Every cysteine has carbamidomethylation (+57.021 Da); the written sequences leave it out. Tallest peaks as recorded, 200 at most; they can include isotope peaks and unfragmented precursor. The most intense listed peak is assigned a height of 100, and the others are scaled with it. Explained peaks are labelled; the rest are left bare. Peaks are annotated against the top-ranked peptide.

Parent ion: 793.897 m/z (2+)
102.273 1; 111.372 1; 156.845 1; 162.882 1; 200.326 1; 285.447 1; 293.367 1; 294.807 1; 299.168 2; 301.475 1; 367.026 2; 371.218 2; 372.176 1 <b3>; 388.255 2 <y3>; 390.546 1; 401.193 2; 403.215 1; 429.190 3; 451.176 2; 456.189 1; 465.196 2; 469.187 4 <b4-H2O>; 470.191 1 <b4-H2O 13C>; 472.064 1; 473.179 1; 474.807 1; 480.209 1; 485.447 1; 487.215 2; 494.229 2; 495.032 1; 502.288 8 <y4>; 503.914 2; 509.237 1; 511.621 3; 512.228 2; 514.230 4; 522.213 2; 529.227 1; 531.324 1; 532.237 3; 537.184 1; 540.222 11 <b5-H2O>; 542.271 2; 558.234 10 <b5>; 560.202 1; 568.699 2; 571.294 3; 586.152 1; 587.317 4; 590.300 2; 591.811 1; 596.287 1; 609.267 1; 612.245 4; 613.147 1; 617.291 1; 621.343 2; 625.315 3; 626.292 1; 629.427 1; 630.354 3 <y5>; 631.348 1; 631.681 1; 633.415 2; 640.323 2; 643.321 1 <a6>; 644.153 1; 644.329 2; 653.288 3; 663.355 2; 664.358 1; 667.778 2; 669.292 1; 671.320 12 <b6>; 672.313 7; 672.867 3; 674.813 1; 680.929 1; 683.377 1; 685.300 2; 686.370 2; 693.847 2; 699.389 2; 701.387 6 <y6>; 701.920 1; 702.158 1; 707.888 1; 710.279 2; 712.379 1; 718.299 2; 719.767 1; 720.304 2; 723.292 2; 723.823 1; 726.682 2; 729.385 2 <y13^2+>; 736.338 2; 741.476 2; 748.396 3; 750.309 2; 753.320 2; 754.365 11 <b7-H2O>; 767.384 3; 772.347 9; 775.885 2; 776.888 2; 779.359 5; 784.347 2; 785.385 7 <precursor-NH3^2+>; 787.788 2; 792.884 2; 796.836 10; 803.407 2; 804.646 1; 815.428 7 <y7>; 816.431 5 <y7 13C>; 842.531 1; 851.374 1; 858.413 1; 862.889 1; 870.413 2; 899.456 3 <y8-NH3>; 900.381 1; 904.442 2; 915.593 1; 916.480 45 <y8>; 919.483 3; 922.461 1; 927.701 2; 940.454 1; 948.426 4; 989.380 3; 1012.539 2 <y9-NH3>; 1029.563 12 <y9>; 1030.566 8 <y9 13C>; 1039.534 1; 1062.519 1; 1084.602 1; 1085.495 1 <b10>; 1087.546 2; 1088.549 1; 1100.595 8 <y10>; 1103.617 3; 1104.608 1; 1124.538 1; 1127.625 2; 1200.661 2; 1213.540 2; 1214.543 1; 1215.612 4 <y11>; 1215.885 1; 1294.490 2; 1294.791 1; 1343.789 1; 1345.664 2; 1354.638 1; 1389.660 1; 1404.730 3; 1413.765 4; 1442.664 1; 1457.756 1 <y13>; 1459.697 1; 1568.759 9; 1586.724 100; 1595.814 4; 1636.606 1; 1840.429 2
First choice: ELEDAITNAQNQLK (0.99)
Modifications: none
Explained intensity: 34%
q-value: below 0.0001
Measured neutral mass: 1585.779 Da
Residues whose order the peaks leave open: L2-E3, Q12-K14

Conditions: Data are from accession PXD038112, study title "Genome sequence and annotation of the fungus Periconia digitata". The specimen is from Periconia digitata. Conditions of this sample: strain: Y3 (CNCM I-4278); material: mycelium. Proteolytic enzyme: trypsin. Instrument used: timsTOF Pro.